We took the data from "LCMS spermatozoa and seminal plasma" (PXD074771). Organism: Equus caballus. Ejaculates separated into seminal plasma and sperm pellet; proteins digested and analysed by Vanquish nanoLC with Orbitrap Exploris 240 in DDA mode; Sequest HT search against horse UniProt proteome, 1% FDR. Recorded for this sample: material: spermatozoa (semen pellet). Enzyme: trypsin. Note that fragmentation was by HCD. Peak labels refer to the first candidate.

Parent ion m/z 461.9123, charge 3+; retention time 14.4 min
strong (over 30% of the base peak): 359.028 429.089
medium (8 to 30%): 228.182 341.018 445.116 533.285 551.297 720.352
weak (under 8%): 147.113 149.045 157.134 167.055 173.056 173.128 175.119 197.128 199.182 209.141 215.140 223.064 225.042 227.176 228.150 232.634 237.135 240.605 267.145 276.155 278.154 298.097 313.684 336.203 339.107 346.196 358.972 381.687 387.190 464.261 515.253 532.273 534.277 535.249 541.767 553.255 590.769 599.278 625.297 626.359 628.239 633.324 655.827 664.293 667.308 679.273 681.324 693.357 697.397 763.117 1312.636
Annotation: y1 (147.113); y2 (276.155); y4 (532.273); y5 (633.324); y6 (720.352); b2 (237.135); b3 (336.203); b4 (464.261); b4++ (232.634); b5 (551.297); y3-NH3 (387.190); b5-H2O (533.285); b5-H2O++ (267.145); a2 (209.141)
Peptide candidates: {"HVVQSLSTQQEK": "99%"}
Mods: none; Calculated monoisotopic mass: 1382.7154 Da; Share of listed intensity explained: 20%; Backbone bonds with an ion: 9 of 11; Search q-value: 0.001; Observed mass: 1382.715 Da; Order taken from the database: H1-V2